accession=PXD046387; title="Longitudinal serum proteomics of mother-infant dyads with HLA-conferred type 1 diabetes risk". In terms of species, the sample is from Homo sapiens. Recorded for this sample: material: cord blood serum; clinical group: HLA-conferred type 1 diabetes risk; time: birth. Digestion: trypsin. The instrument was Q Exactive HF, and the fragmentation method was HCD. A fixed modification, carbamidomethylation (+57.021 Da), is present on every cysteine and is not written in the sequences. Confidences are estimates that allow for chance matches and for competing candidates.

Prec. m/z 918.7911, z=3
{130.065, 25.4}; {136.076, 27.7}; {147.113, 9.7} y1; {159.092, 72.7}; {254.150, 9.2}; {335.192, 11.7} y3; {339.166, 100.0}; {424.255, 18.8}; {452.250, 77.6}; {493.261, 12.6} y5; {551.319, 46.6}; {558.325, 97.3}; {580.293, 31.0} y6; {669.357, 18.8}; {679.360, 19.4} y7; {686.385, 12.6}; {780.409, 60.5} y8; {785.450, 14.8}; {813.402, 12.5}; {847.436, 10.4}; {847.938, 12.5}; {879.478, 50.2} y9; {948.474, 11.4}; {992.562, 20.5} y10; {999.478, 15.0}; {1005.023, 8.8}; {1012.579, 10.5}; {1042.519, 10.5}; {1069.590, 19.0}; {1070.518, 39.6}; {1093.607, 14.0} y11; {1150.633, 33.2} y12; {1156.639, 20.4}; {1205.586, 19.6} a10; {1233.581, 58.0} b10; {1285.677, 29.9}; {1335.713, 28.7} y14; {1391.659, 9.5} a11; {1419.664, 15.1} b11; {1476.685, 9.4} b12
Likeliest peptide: (+43.01)-IRDTAMFFAHWGQGTLVTVSSASTK
Confidence: long shot